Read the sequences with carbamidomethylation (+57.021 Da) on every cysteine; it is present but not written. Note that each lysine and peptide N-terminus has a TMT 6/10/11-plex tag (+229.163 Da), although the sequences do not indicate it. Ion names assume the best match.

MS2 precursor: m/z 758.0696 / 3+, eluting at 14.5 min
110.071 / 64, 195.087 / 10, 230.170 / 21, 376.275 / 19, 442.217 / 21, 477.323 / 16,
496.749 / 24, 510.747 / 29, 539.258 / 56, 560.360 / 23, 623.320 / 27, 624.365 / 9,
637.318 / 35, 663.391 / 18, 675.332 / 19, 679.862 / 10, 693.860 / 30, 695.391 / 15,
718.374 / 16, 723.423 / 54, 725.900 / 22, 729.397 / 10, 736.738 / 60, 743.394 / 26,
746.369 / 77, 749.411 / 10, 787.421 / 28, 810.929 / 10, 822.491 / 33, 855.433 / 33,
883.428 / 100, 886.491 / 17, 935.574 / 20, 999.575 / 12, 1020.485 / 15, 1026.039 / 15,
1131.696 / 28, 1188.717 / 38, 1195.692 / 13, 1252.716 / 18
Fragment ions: [(376.28, "y1"), (477.32, "y2"), (787.42, "y4"), (886.49, "y5"), (999.58, "y6"), (1195.69, "y8"), (1252.72, "y9"), (695.39, "y10^2"), (675.33, "b5"), (746.37, "b6"), (883.43, "b7"), (442.22, "b7^2"), (1020.49, "b8"), (510.75, "b8^2"), (539.26, "b9^2"), (637.32, "b11^2"), (693.86, "b12^2"), (743.39, "b13^2"), (560.36, "y3-CH4SO"), (723.42, "y4-CH4SO"), (822.49, "y5-CH4SO"), (935.57, "y6-CH4SO"), (1131.70, "y8-CH4SO"), (1188.72, "y9-CH4SO"), (663.39, "y10-CH4SO^2"), (718.37, "a6"), (855.43, "a7"), (736.74, "p-CH4SO^3"), (195.09, "internal-HG"), (110.07, "immonium H"), (230.17, "intact tag")]
Proposed sequence: EAMGGAHHGPVLVYM[Oxidation]TK (confidence 99%)
PTMs: oxidation on M15
Formula: C95[13C]8H164N24[15N]2O27S2
Matched intensity: 88%
Cleavages seen: 10 of 16
From protein: lytic cellulose monooxygenase (C4-dehydrogenating) (CTHT_0022130, G0S408)
Residues: 92-108
Taxon: Chaetomium thermophilum
Neutral mass: 2271.187 Da
Residues whose order the peaks leave open: E1-G5, P10-V11, Y14-M15

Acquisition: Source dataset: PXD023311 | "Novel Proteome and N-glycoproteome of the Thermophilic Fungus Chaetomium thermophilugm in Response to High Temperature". The sample was taken from Thermochaetoides thermophila. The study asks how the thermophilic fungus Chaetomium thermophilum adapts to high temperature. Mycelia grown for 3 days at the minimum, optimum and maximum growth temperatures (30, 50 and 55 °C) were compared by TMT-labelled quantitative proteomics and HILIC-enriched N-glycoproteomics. Recorded for this sample: strain: CGMCC 3.17990; material: mycelium; medium: CCM medium; time: 3 days growth; temperature: 30, 50 and 55 °C mixed in one TMT set; fraction: 9. Proteolysis was carried out with trypsin. How were the spectra acquired? On Q Exactive Plus, using HCD.